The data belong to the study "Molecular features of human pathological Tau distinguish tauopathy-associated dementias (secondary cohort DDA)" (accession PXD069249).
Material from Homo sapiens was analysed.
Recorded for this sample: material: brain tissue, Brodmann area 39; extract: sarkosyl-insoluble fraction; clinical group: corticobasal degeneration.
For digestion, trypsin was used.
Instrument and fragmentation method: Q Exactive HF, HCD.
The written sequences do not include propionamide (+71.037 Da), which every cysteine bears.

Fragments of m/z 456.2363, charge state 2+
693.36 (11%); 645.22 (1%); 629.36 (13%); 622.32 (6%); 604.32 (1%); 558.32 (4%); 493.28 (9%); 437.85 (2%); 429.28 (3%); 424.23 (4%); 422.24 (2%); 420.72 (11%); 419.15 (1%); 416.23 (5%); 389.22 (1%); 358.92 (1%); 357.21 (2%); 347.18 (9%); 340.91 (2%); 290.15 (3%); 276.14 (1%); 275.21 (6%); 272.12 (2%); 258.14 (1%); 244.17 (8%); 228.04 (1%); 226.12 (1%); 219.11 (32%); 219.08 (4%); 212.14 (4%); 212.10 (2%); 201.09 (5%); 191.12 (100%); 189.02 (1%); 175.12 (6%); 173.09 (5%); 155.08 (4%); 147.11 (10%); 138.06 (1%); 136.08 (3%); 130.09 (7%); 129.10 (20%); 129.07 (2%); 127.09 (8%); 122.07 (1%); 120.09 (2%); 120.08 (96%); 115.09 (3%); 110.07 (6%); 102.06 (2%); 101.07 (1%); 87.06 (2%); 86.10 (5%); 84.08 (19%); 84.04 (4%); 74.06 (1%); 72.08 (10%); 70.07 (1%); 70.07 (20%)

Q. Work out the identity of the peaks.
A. 147.11: y_1 +K, 275.21: y_2 +K, 422.24: y_3 +M(+15.99), 493.28: y_4 +A, 622.32: y_5 +E, 693.36: y_6 +A, 347.18: y_6^2+, 420.72: y_7^2+ +F, 219.11: b_2 +AF, 290.15: b_3 +A, 129.10: y_1-18, 130.09: y_1-17, 429.28: y_4-64, 558.32: y_5-64, 629.36: y_6-64, 191.12: a_2, 424.23: p-64^2+, 173.09: internal AE-28, 201.09: internal AE, 219.08: internal AM(+15.99), 272.12: internal AEA, 276.14: internal M(+15.99)K, 84.04: Imm-E-18, 84.08: Imm-K-17, 102.06: Imm-E, 120.08: Imm-F

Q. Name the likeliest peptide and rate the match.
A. AFAEAM(+15.99)KK
Assignment confidence: almost certain

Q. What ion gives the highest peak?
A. The ion a_2 accounts for m/z 191.12: the first 2 residues (AF), charge 1+, minus CO.

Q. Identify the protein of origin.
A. Succinate-semialdehyde dehydrogenase, mitochondrial (ALDH5A1, P51649), residues 359 to 366.

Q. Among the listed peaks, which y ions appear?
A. y1, y2, y3, y4, y5, y6 and y7.